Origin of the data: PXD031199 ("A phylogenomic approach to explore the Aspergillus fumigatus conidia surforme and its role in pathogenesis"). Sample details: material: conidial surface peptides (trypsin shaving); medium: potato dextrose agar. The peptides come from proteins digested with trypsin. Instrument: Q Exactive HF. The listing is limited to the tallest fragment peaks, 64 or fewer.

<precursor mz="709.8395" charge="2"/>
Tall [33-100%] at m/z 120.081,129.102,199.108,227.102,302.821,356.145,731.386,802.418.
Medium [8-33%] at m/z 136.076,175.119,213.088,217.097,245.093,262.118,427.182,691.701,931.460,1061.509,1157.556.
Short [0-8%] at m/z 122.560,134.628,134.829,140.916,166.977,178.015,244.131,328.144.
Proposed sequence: FNPEEAPSGMLAR, 65%; else FNPEEAPSGMIAR, 25%
Fragment assignments, assuming the first:
F immonium: 120.081
y1+: 175.119
int. PE-CO: 199.108
int. PE: 227.102
b2-NH3+: 245.093
b2+: 262.118
int. PEE: 356.145
int. PEEA: 427.182
y7+: 731.386
y8+: 802.418
y9+: 931.460
y11+: 1157.556